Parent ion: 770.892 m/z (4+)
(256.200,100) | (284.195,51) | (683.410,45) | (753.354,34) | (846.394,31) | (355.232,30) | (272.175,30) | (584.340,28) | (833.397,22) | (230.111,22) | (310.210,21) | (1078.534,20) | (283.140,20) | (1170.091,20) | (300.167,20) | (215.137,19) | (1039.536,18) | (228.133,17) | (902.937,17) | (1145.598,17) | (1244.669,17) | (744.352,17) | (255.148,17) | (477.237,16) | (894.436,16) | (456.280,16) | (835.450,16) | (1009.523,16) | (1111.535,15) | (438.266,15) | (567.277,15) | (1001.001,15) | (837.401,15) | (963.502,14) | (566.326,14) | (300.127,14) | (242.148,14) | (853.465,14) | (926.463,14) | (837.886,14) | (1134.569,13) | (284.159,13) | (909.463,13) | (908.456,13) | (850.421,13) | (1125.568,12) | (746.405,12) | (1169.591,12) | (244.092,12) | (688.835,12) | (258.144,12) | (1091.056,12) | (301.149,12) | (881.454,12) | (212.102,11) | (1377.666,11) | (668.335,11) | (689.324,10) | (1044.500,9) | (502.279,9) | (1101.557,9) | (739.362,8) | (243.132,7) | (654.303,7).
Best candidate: WLENTVASYHTPRPVFATTYLDETLR
Match probability: 0.60
Peak identities:
(256.200,100) (none) | (284.195,51) (none) | (683.410,45) (none) | (753.354,34) (none) | (846.394,31) (none) | (355.232,30) (none) | (272.175,30) (a2) | (584.340,28) (none) | (833.397,22) (none) | (230.111,22) (none) | (310.210,21) (none) | (1078.534,20) (none) | (283.140,20) (none) | (1170.091,20) (y20(2+)+i) | (300.167,20) (b2) | (215.137,19) (none) | (1039.536,18) (none) | (228.133,17) (none) | (902.937,17) (none) | (1145.598,17) (none) | (1244.669,17) (none) | (744.352,17) (none) | (255.148,17) (none) | (477.237,16) (none) | (894.436,16) (none) | (456.280,16) (none) | (835.450,16) (none) | (1009.523,16) (none) | (1111.535,15) (none) | (438.266,15) (none) | (567.277,15) (none) | (1001.001,15) (none) | (837.401,15) (none) | (963.502,14) (none) | (566.326,14) (none) | (300.127,14) (none) | (242.148,14) (none) | (853.465,14) (none) | (926.463,14) (none) | (837.886,14) (none) | (1134.569,13) (none) | (284.159,13) (none) | (909.463,13) (y7) | (908.456,13) (none) | (850.421,13) (none) | (1125.568,12) (y19-NH3(2+)) | (746.405,12) (y6) | (1169.591,12) (y20(2+)) | (244.092,12) (none) | (688.835,12) (none) | (258.144,12) (none) | (1091.056,12) (none) | (301.149,12) (none) | (881.454,12) (y15-NH3(2+)) | (212.102,11) (none) | (1377.666,11) (none) | (668.335,11) (none) | (689.324,10) (none) | (1044.500,9) (none) | (502.279,9) (none) | (1101.557,9) (none) | (739.362,8) (none) | (243.132,7) (none) | (654.303,7) (none).

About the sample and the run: Source species: Phaeodactylum tricornutum. The sample: material: cells. Enzyme: trypsin. These spectra were measured on Q Exactive Plus.